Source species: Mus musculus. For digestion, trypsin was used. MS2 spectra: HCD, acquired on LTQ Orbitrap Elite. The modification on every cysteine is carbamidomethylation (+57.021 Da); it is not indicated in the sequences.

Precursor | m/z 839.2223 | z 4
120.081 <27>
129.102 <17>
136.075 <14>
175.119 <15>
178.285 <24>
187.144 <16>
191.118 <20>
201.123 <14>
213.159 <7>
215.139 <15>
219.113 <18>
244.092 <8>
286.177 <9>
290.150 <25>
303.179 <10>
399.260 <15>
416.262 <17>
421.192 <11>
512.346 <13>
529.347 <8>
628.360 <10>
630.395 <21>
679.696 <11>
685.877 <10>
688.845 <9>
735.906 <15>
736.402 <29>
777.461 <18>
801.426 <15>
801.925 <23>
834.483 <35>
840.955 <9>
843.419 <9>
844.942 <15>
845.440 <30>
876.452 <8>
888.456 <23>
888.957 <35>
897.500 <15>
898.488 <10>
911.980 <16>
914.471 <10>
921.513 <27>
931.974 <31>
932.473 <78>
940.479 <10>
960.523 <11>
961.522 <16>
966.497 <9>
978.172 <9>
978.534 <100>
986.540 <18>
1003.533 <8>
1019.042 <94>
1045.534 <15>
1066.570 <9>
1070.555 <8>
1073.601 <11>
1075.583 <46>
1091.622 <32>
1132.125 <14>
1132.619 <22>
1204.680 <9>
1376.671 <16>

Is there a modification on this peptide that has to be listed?
No modification to report.

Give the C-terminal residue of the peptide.
Arginine, R.

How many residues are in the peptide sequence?
Residues: 30.

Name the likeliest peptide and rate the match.
TLALIKPDVVDKEEEIQDIILGSGFTIIQR
Probability correct: 99%

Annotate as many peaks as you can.
120.081 immonium F, 175.119 y(1), 187.144 a(2), 215.139 b(2), 244.092 internal QD, 286.177 b(3), 303.179 y(2), 399.260 b(4), 416.262 y(3), 512.346 b(5), 529.347 y(4), 630.395 y(5), 679.696 b(18)^3+, 777.461 y(6), 834.483 y(7), 840.955 b(15)^2+, 897.500 b(16)^2+, 921.513 y(8), 960.523 y(9)-H2O, 961.522 b(17)^2+, 978.534 y(9), 1019.042 b(18)^2+, 1066.570 b(19)-H2O^2+, 1073.601 y(10)-H2O, 1075.583 b(19)^2+, 1091.622 y(10), 1132.125 b(20)^2+, 1132.619 b(20)^2+ isotope

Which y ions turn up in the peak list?
y1, y2, y3, y4, y5, y6, y7, y8, y9 and y10.

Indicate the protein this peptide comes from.
Nucleoside diphosphate kinase homolog 5 (Nme5, Q99MH5), residues 15 to 44.